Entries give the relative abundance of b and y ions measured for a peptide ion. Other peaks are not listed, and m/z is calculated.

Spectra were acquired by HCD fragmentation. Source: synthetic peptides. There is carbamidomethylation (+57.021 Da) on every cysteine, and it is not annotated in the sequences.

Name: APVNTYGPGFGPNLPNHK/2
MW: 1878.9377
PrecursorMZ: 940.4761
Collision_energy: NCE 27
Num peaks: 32
147.113 18 y1
169.097 168 b2
268.166 80 b3
284.172 127 y2
382.208 155 b4
483.256 201 b5
495.267 604 y4
589.309 37 y11^2
608.352 85 y5
617.820 78 y12^2
646.320 211 b6
699.352 96 y13^2
703.341 155 b7
749.875 70 y14^2
806.897 277 y15^2
819.447 187 y7
856.431 95 y16^2
867.423 130 b17^2
876.469 540 y8
904.958 328 y17^2
1004.484 120 b10
1023.537 79 y9
1061.505 31 b11
1080.558 104 y10
1177.611 722 y11
1234.633 999 y12
1272.601 28 b13
1385.685 194 b14
1397.696 479 y13
1498.744 167 y14
1612.787 121 y15
1711.855 110 y16

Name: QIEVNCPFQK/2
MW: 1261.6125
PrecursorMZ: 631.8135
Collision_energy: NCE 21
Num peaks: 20
147.113 243 y1
242.150 330 b2
275.171 109 y2
371.193 108 b3
397.187 32 y6^2
422.240 19 y3
446.721 126 y7^2
470.261 63 b4
511.242 140 y8^2
519.293 509 y4
567.784 18 y9^2
584.304 75 b5
679.323 354 y5
744.334 48 b6
793.366 999 y6
892.435 357 y7
988.456 18 b8
1021.477 805 y8
1116.514 56 b9
1134.561 45 y9

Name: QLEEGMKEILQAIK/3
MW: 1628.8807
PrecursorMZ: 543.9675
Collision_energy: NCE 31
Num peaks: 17
147.113 619 y1
242.150 204 b2
260.197 230 y2
286.692 40 y5^2
331.234 315 y3
343.234 25 y6^2
459.293 529 y4
471.803 370 y8^2
537.323 113 y9^2
565.834 930 y10^2
572.377 999 y5
630.355 669 y11^2
685.461 491 y6
694.876 959 y12^2
751.418 257 y13^2
814.503 672 y7
942.598 180 y8

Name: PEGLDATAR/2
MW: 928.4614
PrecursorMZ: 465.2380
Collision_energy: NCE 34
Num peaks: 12
175.119 208 y1
227.103 384 b2
246.156 34 y2
284.124 175 b3
347.204 45 y3
397.208 24 b4
418.241 346 y4
512.235 31 b5
533.268 306 y5
646.352 108 y6
703.373 999 y7
832.416 695 y8

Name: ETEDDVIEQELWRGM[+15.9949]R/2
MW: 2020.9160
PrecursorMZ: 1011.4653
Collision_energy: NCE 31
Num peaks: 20
175.119 449 y1
231.098 86 b2
379.176 128 y3
546.274 162 y8^2
590.194 252 b5
610.796 70 y9^2
667.338 81 y10^2
689.262 247 b6
716.872 999 y11^2
721.356 61 y5
774.385 916 y12^2
802.346 114 b7
831.899 234 y13^2
834.440 62 y6
896.420 72 y14^2
931.389 57 b8
946.944 260 y15^2
1091.542 55 y8
1188.490 79 b10
1643.755 127 b13